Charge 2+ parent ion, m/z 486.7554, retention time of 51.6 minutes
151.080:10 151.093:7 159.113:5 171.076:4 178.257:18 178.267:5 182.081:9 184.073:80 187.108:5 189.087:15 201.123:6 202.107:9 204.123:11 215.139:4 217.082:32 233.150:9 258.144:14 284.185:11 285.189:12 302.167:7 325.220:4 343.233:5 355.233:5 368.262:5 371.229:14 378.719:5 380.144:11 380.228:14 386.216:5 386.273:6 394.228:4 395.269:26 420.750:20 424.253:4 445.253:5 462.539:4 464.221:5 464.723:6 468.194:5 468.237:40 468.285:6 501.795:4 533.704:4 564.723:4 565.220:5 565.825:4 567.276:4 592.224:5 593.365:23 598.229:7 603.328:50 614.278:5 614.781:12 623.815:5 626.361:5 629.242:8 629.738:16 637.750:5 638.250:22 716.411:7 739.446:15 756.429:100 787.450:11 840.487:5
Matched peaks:
182.081  y1
189.087  a2
217.082  b2
378.719  y6^2+
380.144  b3
593.365  y5
756.429  y6
Top candidate: SEYLKLGY
Chance of being right: 0.90
Modified residues: none; Calculated monoisotopic mass: 971.4964 Da; Precursor mass error: -0.2 ppm; Explained intensity: 24%; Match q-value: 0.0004; Source protein: Eukaryotic translation initiation factor 3 subunit D (EIF3D, O15371); Position in protein: 444-451

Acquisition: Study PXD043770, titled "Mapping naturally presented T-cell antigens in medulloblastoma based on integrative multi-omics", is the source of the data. The sample was prepared from Homo sapiens. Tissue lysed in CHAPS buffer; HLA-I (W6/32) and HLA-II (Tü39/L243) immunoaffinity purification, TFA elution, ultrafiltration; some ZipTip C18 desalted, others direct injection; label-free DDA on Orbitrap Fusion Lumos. Sample conditions: material: brain tumor tissue; clinical group: medulloblastoma; extract: HLA class I immunoprecipitation (W6/32). Proteolytic digestion was not part of the sample preparation. The mass spectrometer used was Orbitrap Fusion Lumos, with CID as the fragmentation method.